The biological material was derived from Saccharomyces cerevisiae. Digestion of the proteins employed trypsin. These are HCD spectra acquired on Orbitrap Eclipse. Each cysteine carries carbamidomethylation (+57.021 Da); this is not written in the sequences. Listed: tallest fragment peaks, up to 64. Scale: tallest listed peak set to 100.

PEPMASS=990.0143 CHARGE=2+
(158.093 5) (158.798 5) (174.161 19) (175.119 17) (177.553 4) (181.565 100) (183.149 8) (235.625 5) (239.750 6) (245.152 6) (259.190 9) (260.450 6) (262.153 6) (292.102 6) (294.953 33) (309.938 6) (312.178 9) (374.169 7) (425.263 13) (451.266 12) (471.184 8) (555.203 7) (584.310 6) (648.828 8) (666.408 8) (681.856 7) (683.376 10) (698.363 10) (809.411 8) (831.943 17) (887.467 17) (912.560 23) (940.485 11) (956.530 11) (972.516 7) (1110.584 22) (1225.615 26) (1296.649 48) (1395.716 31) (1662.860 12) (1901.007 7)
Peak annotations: y1 +R at 175.119, y2 +H at 312.178, y3 +L at 425.263, y5 +AK(ac) at 666.408, y7 +NC at 940.485, y8 +K(ac) at 1110.584, y9 +D at 1225.615, y10 +A at 1296.649, y10^2 at 648.828, y11 +V at 1395.716, y11^2 at 698.363, y14 +GPI at 1662.860, y14^2 at 831.943, b4 at 374.169, b6 +PI at 584.310, b7 +V at 683.376, y1-NH3 at 158.093, y6-NH3 at 809.411, y15-NH3^2 at 887.467
Match: STQGPIVADK(ac)NCAK(ac)LHR, probability 90%
Mods: acetylation on K10 and acetylation on K14
Organism: Saccharomyces cerevisiae
Order taken from the database: S1-Q3, P5-I6, N11-C12, A13-K14